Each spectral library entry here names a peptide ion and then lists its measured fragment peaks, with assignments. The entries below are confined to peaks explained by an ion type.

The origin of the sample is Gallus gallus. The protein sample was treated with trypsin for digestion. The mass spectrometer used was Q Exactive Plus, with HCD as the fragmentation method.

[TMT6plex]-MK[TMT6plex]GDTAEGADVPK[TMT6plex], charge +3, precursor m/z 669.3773
102.0554 ... 34 "imm(E)"
230.1694 ... 476 "cleaved tag"
237.1664 ... 73 "y2++"
359.7387 ... 50 "b2++"
376.2744 ... 253 "y1"
445.7616 ... 661 "b4++"
473.3274 ... 915 "y2"
496.2838 ... 142 "b5++"
531.8016 ... 171 "b6++"
572.3951 ... 255 "y3"
596.3248 ... 387 "b7++"
624.8387 ... 172 "b8++"
660.3535 ... 111 "b9++"
663.3687 ... 115 "prec-H2O+++"
687.4162 ... 80 "y4"
717.8667 ... 1000 "b10++"
758.4573 ... 34 "y5"
758.8804 ... 36 "b11-NH3++"
767.4006 ... 169 "b11++"
815.4792 ... 122 "y6"
991.5536 ... 43 "b5"
1116.5968 ... 81 "y9"
1533.7865 ... 37 "b11"
P(correct): 99%

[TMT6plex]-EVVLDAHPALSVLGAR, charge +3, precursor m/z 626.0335
102.0552 ... 23 "imm(E)"
110.0714 ... 1000 "imm(H)"
141.1019 ... 90 "internal PA-CO"
158.0924 ... 29 "y1-NH3"
169.0970 ... 145 "internal PA"
175.1192 ... 104 "y1"
181.1086 ... 59 "internal AH-CO"
209.1031 ... 94 "internal AH"
230.1698 ... 103 "cleaved tag"
282.1808 ... 46 "internal PAL"
286.1504 ... 32 "y3-NH3"
303.1759 ... 30 "y3"
328.1854 ... 21 "internal VLD"
359.2132 ... 83 "b1"
369.2151 ... 21 "internal PALS"
416.2621 ... 26 "y4"
430.2814 ... 31 "a2"
442.2711 ... 43 "y9++"
458.2809 ... 137 "b2"
497.2826 ... 44 "b7++"
501.7946 ... 27 "y10-H2O++"
515.3289 ... 44 "y5"
529.3555 ... 26 "a3"
557.3499 ... 203 "b3"
581.3246 ... 38 "b9++"
602.3599 ... 139 "y6"
670.4316 ... 86 "b4"
715.4423 ... 155 "y7"
785.4589 ... 600 "b5"
786.4730 ... 260 "y8"
856.4968 ... 428 "b6"
883.5342 ... 789 "y9"
993.5544 ... 28 "b7"
P(correct): 99%

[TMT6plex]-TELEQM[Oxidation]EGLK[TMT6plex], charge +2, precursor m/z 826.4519
230.1698 ... 208 "cleaved tag"
331.2179 ... 35 "b1"
376.2760 ... 91 "y1"
460.2596 ... 70 "b2"
546.3809 ... 75 "y3"
573.3452 ... 47 "b3"
674.3909 ... 13 "a4"
675.4191 ... 22 "y4"
702.3871 ... 70 "b4"
758.4611 ... 42 "y5-CH4SO"
794.4517 ... 1000 "prec-CH4SO++"
802.4528 ... 26 "a5"
817.4445 ... 18 "prec-H2O++"
830.4438 ... 44 "b5"
1099.5444 ... 21 "b8-CH4SO"
1128.6458 ... 29 "y8-CH4SO"
1212.6292 ... 28 "b9-CH4SO"
P(correct): 99%

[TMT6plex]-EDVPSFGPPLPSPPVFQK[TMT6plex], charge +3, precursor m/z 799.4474
120.0808 ... 204 "imm(F)"
155.0810 ... 112 "internal GP"
157.0969 ... 62 "internal PS-CO"
167.0804 ... 72 "internal PS-H2O"
167.1173 ... 26 "internal PP-CO"
169.1330 ... 45 "internal VP-CO"
183.1489 ... 65 "internal PL-CO"
185.0920 ... 49 "internal PS"
195.1123 ... 55 "internal PP"
197.1280 ... 64 "internal VP"
211.1428 ... 36 "internal PL"
230.1697 ... 218 "cleaved tag"
252.1330 ... 71 "internal GPP"
294.1795 ... 48 "internal PPV"
308.1955 ... 108 "internal PPL"
359.2117 ... 42 "b1"
376.2756 ... 179 "y1"
424.2632 ... 94 "y5++"
472.7906 ... 1000 "y6++"
474.2376 ... 357 "b2"
492.2814 ... 31 "internal PPLPS"
504.3333 ... 174 "y2"
545.3116 ... 67 "a3"
573.3064 ... 473 "b3"
583.2874 ... 33 "internal PSFGPP"
651.4037 ... 263 "y3"
670.3525 ... 51 "b4"
718.4225 ... 91 "y11++"
739.3814 ... 157 "b5-H2O"
750.4688 ... 44 "y4"
757.3878 ... 167 "b5"
847.5215 ... 272 "y5"
886.4435 ... 88 "b6-H2O"
904.4628 ... 136 "b6"
943.4698 ... 82 "b7-H2O"
944.5783 ... 433 "y6"
961.4788 ... 517 "b7"
1031.6007 ... 81 "y7"
1058.5203 ... 44 "b8"
1128.6606 ... 369 "y8"
1268.6573 ... 73 "b10"
1338.7849 ... 39 "y10"
P(correct): 99%

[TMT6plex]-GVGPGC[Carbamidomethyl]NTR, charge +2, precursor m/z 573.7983
112.0871 ... 198 "imm(R-NH3)"
133.0425 ... 127 "imm(C(cam))"
158.0924 ... 234 "y1-NH3"
175.1189 ... 729 "y1"
230.1698 ... 1000 "cleaved tag"
259.1376 ... 134 "y2-NH3"
259.1947 ... 125 "a1"
276.1655 ... 160 "y2"
287.1910 ... 643 "b1"
352.6585 ... 62 "y6++"
358.2647 ... 530 "a2"
373.1810 ... 141 "y3-NH3"
386.2597 ... 537 "b2"
390.2075 ... 101 "y3"
429.1534 ... 56 "internal PGC[Carbamidomethyl]N"
443.2804 ... 614 "b3"
564.7913 ... 159 "prec-H2O++"
565.2821 ... 96 "prec-NH3++"
597.3572 ... 448 "b5"
704.3127 ... 231 "y6"
744.3018 ... 213 "y7-NH3"
757.3851 ... 234 "b6"
761.3352 ... 598 "y7"
860.3928 ... 178 "y8"
871.4233 ... 241 "b7"
P(correct): 99%